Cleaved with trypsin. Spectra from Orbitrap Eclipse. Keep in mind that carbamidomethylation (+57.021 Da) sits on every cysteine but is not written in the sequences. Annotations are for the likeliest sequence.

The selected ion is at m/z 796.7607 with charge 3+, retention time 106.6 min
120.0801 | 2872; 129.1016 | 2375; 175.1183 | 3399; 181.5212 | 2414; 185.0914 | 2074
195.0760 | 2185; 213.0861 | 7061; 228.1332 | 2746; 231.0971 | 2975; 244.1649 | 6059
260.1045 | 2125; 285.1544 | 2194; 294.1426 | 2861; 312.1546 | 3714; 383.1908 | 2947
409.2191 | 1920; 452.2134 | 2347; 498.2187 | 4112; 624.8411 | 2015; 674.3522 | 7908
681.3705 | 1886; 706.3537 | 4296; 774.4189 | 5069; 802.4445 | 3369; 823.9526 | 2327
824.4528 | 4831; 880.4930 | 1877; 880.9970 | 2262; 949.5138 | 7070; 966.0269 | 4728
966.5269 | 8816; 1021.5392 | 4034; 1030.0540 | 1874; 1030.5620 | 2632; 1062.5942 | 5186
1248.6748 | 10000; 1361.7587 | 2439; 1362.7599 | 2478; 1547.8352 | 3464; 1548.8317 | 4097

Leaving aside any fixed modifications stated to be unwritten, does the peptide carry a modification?
The answer is no.

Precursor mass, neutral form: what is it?
The calculation (m/z − 1.00728) × 3 returns 2387.260 Da.

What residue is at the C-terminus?
Lysine, written K.

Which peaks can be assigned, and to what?
120.0801 imm F, 129.1016 y1-H2O, 213.0861 b2-H2O, 228.1332 int. VQ, 231.0971 b2, 244.1649 y2, 285.1544 int. VQG, 312.1546 b3-H2O, 498.2187 b5-NH3, 624.8411 y10++, 674.3522 y6, 774.4189 y13++, 802.4445 y7, 823.9526 y14++, 880.4930 y15++, 880.9970 y15++ M+1, 949.5138 y8, 966.0269 y17++, 966.5269 y17++ M+1, 1021.5392 y18-NH3++, 1030.0540 y18++, 1030.5620 y18++ M+1, 1062.5942 y9, 1248.6748 y10, 1361.7587 y11, 1362.7599 y11 M+1, 1547.8352 y13, 1548.8317 y13 M+1

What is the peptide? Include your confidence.
ETVQGNLVDAIWIFKPTTMPK [0.99]

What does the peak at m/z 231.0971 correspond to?
m/z 231.0971 is identified as b2, representing the first 2 residues (ET), charge 1+.

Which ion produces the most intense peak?
m/z 1248.6748, ion y10, the last 10 residues (WIFKPTTMPK), charge 1+.

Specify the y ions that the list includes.
y2, y6, y7, y8, y9, y10, y11, y13, y14, y15, y17 and y18.

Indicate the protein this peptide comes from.
Lipase (TGME49_262400, S8F4M1), residues 1049 to 1069.